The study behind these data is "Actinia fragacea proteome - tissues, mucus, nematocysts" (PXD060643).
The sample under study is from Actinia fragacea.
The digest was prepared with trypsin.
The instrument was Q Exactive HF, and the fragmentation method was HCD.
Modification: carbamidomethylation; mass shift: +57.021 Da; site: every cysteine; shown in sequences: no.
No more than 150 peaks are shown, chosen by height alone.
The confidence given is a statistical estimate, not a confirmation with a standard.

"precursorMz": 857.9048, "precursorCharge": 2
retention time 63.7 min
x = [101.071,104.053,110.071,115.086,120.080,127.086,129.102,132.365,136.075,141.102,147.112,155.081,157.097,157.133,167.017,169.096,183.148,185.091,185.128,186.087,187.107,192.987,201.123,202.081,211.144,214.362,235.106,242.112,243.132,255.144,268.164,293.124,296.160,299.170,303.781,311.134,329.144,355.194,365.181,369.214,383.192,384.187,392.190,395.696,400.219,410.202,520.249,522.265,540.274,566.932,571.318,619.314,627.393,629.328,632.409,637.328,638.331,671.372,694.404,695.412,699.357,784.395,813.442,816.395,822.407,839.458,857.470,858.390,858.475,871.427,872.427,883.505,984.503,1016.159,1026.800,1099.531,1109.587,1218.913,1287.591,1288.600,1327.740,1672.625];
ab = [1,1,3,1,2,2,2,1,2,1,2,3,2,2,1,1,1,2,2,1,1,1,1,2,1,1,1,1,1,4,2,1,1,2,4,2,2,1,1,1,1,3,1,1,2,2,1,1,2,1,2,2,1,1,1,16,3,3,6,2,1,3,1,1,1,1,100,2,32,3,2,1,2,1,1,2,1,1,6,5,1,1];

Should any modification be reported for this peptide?
No.

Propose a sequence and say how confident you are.
- GPSSVGMDISFPGVEHV (prob. 0.99)

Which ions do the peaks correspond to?
637.33 [y6]; 1287.59 [y12]; 1288.60 [y12 13C]; 255.14 [y2]; 155.08 [b2]; 871.43 [y8]; 784.40 [y7]; 638.33 [y6 13C]; 110.07 [imm. H]; 384.19 [y3]; 120.08 [imm. F]; 129.10 [int VG-CO]; 540.27 [y5]; 127.09 [a2]; 1099.53 [y10]; 984.50 [y9]; 157.10 [int VG]; 311.13 [b4-H2O]; 185.09 [int PS]; 872.43 [y8 13C]; 410.20 [b5-H2O]; 619.31 [y6-H2O]; 329.14 [b4]; 520.25 [int PGVEH]; 242.11 [b3]; 201.12 [int IS]; 169.10 [int SV-H2O]; 104.05 [imm. M]; 522.27 [y5-H2O]; 187.11 [int SV]; 383.19 [int PGVE]; 235.11 [int SF]

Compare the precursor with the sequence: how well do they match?
Calc. m/z 857.9089, error -4.8 ppm.

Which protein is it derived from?
Neutral alpha-glucosidase AB (LOC116288965, A0A6P8HGI2, Actinia tenebrosa), residues 90 to 106.

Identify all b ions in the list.
b2, b3 and b4.